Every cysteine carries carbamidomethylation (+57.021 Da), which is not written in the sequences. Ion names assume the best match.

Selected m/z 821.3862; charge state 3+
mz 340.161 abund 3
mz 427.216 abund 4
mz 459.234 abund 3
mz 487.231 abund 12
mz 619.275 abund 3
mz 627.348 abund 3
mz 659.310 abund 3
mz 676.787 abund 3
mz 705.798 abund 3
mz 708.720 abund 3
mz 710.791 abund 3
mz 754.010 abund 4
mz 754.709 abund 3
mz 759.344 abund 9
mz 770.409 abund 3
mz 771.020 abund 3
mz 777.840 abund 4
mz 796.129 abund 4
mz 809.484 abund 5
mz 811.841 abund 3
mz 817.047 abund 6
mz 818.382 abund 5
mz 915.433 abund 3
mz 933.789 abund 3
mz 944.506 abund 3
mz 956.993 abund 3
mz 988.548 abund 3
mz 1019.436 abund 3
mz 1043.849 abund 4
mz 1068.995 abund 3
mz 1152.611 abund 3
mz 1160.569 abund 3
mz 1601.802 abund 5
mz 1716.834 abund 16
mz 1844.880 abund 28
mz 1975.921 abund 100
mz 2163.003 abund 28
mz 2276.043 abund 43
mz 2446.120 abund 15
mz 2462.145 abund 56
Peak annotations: a4 (459.234), b4 (487.231), y5 (627.348), y15 (1844.880), y16 (1975.921), y18 (2276.043), p (2462.145)
Proposed peptide: SVNWMEDSDVEDLTK[hydroxyisobutyryl]ETLHK
Conf.: low, 40%
Alternatives: other (low, 60%)
Measured neutral mass: 2461.137 Da

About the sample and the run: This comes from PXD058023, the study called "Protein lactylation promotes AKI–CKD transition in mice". Species sampled: Mus musculus. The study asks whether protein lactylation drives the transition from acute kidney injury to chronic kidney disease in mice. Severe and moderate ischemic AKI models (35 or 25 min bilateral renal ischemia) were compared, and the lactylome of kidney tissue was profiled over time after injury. The sample: material: kidney. Cleaved with trypsin. Instrument = timsTOF Pro. The software merged each recognised isotope cluster into one peak at charge 1.